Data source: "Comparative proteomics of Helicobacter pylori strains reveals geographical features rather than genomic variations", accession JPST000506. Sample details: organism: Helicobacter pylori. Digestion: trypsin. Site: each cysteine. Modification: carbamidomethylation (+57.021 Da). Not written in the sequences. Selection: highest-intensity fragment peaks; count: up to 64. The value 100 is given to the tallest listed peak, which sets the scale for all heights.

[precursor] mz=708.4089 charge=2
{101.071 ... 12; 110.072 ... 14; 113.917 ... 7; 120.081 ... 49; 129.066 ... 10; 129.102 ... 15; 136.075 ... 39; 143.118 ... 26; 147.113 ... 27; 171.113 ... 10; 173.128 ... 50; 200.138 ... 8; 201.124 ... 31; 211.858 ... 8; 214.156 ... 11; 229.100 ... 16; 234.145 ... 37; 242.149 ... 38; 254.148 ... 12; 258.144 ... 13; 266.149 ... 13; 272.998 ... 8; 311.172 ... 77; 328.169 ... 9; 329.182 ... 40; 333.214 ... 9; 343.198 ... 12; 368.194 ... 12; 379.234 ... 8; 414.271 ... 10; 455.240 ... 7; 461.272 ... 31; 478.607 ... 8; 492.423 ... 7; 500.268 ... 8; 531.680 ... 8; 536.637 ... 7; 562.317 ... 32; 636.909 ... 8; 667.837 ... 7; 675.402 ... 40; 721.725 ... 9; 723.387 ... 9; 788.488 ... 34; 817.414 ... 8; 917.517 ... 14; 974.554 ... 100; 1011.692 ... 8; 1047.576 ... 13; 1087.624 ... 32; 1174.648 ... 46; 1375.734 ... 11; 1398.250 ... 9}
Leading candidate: AGISLGEILTQVSK
How sure: 99%
Molecular formula: C62H110N16O21; Monoisotopic mass: 1414.8031 Da; Precursor error: +0.1 ppm; Intensity explained: 65%; Bonds covered: 12 of 13
Peak labels:
* 974.554 = y9
* 311.172 = b4-H2O
* 173.128 = IS-CO internal
* 675.402 = y6
* 329.182 = b4
* 242.149 = b3
* 234.145 = y2
* 788.488 = y7
* 562.317 = y5
* 1087.624 = y10
* 461.272 = y4
* 201.124 = IS internal
* 147.113 = y1
* 143.118 = GI-CO internal
* 129.102 = y1-H2O
* 917.517 = y8
* 258.144 = GIS internal
* 101.071 = a2
* 343.198 = LTQ internal
* 214.156 = a3
* 171.113 = GI internal
* 129.066 = b2
* 333.214 = y3